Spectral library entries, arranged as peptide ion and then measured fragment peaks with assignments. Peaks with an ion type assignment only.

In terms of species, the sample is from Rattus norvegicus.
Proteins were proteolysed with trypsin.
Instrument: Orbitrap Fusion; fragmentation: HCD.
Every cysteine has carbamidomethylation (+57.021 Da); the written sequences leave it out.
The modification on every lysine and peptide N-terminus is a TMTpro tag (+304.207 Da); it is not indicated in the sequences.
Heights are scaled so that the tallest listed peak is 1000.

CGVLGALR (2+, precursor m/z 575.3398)
157.11(30) y1-18
158.09(198) y1-17
175.12(1000) y1
242.15(98) internal-LGA
270.18(22) internal-GVL
271.18(207) y2-17
288.20(124) y2
305.21(108) whole tag
342.21(53) y3-17
359.24(56) y3
399.24(82) y4-17
416.26(107) y4
437.25(38) a1
465.24(100) b1
512.32(88) y5-17
522.27(209) b2
529.35(116) y5
566.33(38) p-18(2+)
593.34(152) a3
621.33(444) b3
628.41(35) y6
668.41(25) y7-17
685.44(194) y7
734.42(141) b4
791.44(334) b5
834.48(75) a6
862.48(279) b6
975.57(27) b7
How sure: very high

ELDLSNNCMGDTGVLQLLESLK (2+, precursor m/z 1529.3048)
242.15(98) internal-LQ
258.15(37) internal-TGV
305.21(276) whole tag
355.23(37) internal-LQL
406.26(108) a1
434.26(515) b1
451.32(830) y1
519.35(59) a2
547.34(262) b2
564.40(246) y2
651.44(519) y3
662.37(1000) b3
747.46(80) a4
762.47(56) y4-18
775.45(314) b4
780.48(340) y4
862.48(116) b5
893.56(252) y5
976.52(98) b6
1006.64(143) y6
1090.57(117) b7
1134.70(78) y7
1247.79(80) y8
1250.60(69) b8
1553.69(75) b11
How sure: very high

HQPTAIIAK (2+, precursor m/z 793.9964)
181.10(18) internal-PT-18
199.11(20) internal-PT
252.13(39) internal-PTA-18
270.14(77) internal-PTA
305.21(228) whole tag
383.23(110) internal-PTAI
398.20(16) internal-QPTA
414.28(363) a1
420.24(59) b5(2+)
442.27(1000) b1
451.32(376) y1
476.78(15) b6(2+)
496.31(57) internal-PTAII
522.36(503) y2
542.34(210) a2
564.36(56) y8-18(2+)
570.33(877) b2
635.44(305) y3
740.44(19) a4
748.53(117) y4
750.42(23) b4-18
768.43(84) b4
785.49(60) p-17(2+)
811.47(57) a5
819.56(75) y5
821.46(15) b5-18
839.47(197) b5
920.61(37) y6
924.56(60) a6
952.55(170) b6
999.65(41) y7-18
1017.66(506) y7
1037.64(18) a7
1048.61(26) b7-17
1065.64(127) b7
1127.71(42) y8-18
1128.69(67) y8-17
1136.67(56) b8
1145.72(50) y8
How sure: very high